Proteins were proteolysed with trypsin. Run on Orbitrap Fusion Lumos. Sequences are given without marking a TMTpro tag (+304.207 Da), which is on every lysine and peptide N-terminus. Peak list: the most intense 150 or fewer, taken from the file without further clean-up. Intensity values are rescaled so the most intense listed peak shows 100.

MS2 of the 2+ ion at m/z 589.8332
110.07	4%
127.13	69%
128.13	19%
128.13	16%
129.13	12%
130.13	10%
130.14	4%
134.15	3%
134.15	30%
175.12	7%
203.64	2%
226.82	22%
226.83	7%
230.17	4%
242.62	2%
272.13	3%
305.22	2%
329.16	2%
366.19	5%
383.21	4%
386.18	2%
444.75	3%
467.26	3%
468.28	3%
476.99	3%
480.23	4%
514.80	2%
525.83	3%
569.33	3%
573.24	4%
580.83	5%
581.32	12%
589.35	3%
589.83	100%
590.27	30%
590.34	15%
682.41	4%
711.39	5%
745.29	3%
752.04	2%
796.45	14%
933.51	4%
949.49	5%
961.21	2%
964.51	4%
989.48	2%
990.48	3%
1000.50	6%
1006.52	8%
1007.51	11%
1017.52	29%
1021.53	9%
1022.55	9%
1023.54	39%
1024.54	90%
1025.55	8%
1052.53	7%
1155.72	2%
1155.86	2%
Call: YTINHAR
Probability correct: 0.99
Elemental formula: C46[13C]7H84N14[15N]2O14 | Error: -0.8 ppm | Bond coverage: 6 of 6 | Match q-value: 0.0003
Annotated peaks: 175.12 -> y1, 383.21 -> y3, 711.39 -> y6, 468.28 -> b1, 569.33 -> b2, 682.41 -> b3, 796.45 -> b4, 933.51 -> b5, 467.26 -> b5^2+, 366.19 -> y3-17, 480.23 -> y4-17, 580.83 -> p-18^2+, 581.32 -> p-17^2+, 589.83 -> p^2+, 110.07 -> H immonium, 305.22 -> whole tag, 127.13 -> reporter, 128.13 -> reporter, 128.13 -> reporter, 129.13 -> reporter, 130.13 -> reporter, 130.14 -> reporter, 134.15 -> reporter, 134.15 -> reporter, 590.34 -> p^2+ M+1